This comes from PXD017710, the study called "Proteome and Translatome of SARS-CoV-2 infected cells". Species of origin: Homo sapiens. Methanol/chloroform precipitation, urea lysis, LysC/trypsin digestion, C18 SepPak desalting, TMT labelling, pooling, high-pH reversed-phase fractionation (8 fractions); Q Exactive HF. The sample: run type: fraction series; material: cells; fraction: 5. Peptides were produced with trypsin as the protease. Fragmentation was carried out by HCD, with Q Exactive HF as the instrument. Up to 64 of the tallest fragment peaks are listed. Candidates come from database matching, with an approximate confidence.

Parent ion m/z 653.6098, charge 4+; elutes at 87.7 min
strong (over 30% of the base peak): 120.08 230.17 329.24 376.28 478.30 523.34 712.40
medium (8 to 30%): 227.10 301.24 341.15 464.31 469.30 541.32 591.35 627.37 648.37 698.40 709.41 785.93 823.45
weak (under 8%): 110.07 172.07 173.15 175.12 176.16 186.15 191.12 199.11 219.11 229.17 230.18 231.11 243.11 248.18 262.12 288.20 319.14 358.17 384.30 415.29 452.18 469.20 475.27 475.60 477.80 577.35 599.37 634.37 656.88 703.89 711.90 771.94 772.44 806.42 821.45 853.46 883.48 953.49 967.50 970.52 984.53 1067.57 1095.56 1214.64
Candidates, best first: {"[+229.1629]-VPDGK[+229.1629]PENQFAFNGEFK[+229.1629]": 0.99}
Modifications: a TMT 6/10/11-plex tag on the N-terminus, a TMT 6/10/11-plex tag on K5 and a TMT 6/10/11-plex tag on K17; Molecular formula: C112[13C]12H186N25[15N]3O33; Precursor mass error: +1.9 ppm; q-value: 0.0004; Protein match: Inorganic pyrophosphatase 2, mitochondrial (PPA2, Q9H2U2); Location: 243-259; Measured neutral mass: 2610.410 Da; Order taken from the database: P2-D3, G4-K5, P6-E7, G14-E15
Assignments:
376.28 y_1
523.34 y_2
709.41 y_4
823.45 y_5
970.52 y_6
329.24 b_1
541.32 b_3
478.30 b_5++
591.35 b_7++
648.37 b_8++
712.40 b_9++
785.93 b_10++
821.45 b_11++
634.37 y_3-H2O
806.42 y_5-NH3
953.49 y_6-NH3
469.30 b_5-H2O++
703.89 b_9-NH3++
301.24 a_1
172.07 int(NG)
191.12 int(FA-CO)
199.11 int(PE-CO)
219.11 int(FA)
227.10 int(PE)
243.11 int(NQ)
262.12 int(FN)
319.14 int(FNG)
341.15 int(PEN)
415.29 int(GK[+229.1629])
469.20 int(PENQ)
627.37 int(PDGK[+229.1629])
698.40 int(K[+229.1629]PEN)
853.46 int(PDGK[+229.1629]PE)
120.08 immonium F
230.17 whole tag